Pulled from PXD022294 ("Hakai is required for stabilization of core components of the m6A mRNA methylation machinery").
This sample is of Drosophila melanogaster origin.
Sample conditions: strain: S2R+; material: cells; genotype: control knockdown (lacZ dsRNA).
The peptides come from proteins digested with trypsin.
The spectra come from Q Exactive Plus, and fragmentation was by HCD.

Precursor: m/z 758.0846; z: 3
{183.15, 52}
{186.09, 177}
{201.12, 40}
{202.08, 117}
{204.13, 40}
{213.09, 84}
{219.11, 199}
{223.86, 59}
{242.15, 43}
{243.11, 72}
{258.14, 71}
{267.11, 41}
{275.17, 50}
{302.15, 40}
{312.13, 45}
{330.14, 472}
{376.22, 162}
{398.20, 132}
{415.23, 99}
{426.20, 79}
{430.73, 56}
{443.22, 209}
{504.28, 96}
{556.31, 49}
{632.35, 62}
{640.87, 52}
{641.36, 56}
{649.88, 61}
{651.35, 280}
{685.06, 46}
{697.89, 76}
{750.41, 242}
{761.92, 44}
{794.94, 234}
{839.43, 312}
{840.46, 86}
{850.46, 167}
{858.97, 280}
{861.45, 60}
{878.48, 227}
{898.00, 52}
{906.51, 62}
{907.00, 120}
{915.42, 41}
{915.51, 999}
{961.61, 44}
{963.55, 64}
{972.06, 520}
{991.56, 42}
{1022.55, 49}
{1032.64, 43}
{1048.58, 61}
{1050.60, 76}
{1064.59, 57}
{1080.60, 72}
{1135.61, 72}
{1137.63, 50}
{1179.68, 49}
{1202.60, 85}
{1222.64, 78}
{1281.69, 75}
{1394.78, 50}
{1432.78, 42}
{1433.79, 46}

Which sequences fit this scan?
SGGQILQRPLSSGLQVFQTQK
Confidence in the match: 99%

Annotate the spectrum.
186.09 [GQ internal], 201.12 [LS internal], 202.08 [b3], 242.15 [QI internal], 243.11 [GGQ internal], 258.14 [y2-NH3], 275.17 [y2], 302.15 [a4], 312.13 [b4-H2O], 330.14 [b4], 376.22 [y3], 415.23 [a5], 426.20 [b5-NH3], 430.73 [y7-H2O(2+)], 443.22 [b5], 504.28 [y4], 556.31 [b6], 632.35 [b13-H2O(2+)], 641.36 [b13(2+)], 651.35 [y5], 697.89 [b14(2+)], 750.41 [y6], 761.92 [b15(2+)], 794.94 [y14(2+)], 840.46 [b8], 850.46 [y15-NH3(2+)], 858.97 [y15(2+)], 861.45 [y7-NH3], 878.48 [y7], 906.51 [y16-H2O(2+)], 907.00 [y16-NH3(2+)], 915.51 [y16(2+)], 963.55 [y17-NH3(2+)], 972.06 [y17(2+)], 991.56 [y8], 1048.58 [y9], 1050.60 [b10], 1064.59 [y19(2+)], 1135.61 [y10], 1137.63 [b11], 1222.64 [y11], 1281.69 [b13], 1394.78 [b14], 1432.78 [y13], 1433.79 [y13+i]

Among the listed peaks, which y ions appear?
y2, y3, y4, y5, y6, y7, y8, y9, y10, y11, y13, y14, y15, y16, y17 and y19.

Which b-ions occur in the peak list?
b3, b4, b5, b6, b8, b10, b11, b13, b14 and b15.

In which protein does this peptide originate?
RE51958p (CG6045, Q86NS1), residues 501 to 521; the same sequence is also encoded elsewhere (other genes: 1).